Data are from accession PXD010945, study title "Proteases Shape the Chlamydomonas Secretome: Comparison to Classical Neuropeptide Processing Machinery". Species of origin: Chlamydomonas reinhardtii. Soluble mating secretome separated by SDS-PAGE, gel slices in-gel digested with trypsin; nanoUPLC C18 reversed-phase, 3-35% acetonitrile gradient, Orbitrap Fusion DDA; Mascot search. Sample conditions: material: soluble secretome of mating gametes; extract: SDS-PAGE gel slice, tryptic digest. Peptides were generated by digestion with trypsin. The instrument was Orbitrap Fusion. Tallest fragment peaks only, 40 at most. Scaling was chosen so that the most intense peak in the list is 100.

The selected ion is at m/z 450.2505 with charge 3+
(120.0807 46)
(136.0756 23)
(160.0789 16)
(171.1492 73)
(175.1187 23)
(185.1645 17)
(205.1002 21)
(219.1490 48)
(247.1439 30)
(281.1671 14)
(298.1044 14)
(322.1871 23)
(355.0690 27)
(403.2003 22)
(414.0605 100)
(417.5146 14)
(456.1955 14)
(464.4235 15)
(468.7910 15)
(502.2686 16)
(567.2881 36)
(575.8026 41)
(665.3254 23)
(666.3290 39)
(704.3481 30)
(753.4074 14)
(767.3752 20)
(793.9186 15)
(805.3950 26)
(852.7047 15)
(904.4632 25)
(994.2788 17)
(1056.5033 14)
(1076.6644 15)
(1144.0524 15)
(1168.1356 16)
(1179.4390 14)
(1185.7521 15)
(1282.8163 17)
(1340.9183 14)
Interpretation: VVFVVTHSGFTR, very strong, 99%
Formula: C63H97N17O16; Calculated mass: 1347.7299 Da; Error: -0.2 ppm; Cleavages seen: 7 of 11; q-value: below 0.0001; Order taken from the database: S8-T11
Assigned peaks: 120.0807 -> imm F, 171.1492 -> a2, 175.1187 -> y1, 403.2003 -> y7(2+), 502.2686 -> y9(2+), 567.2881 -> y5, 575.8026 -> y10(2+), 704.3481 -> y6, 805.3950 -> y7, 904.4632 -> y8